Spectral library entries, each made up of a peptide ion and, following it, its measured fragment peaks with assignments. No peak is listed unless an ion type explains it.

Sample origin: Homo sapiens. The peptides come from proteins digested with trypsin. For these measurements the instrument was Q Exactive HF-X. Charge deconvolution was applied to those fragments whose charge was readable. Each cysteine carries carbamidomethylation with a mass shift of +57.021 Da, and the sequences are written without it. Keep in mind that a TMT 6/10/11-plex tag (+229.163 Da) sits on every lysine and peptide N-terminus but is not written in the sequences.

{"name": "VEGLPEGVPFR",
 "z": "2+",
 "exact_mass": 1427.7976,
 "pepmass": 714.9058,
 "mz": [230.170, 1428.801, 329.235, 628.387, 175.119, 402.213, 575.330, 515.303, 301.244, 1100.573, 911.503, 801.425, 600.391, 971.530, 458.281, 120.081, 419.240, 284.124, 305.161, 1010.572, 102.055, 383.193, 854.483, 158.092, 430.286],
 "intensity": [999, 720, 281, 264, 248, 239, 182, 160, 131, 120, 120, 118, 118, 117, 108, 91, 77, 64, 61, 58, 54, 46, 45, 45, 41],
 "assignment": ["cleaved tag", "precursor", "b_1", "b_4", "y_1", "y_3-NH3", "y_5", "b_3", "a_1", "y_10", "b_7", "y_7", "a_4", "y_9", "b_2", "immonium F", "y_3", "int PEG", "y_2-NH3", "b_8", "immonium E", "int PEGV", "b_6", "y_1-NH3", "a_2"]}
Confidence: near certain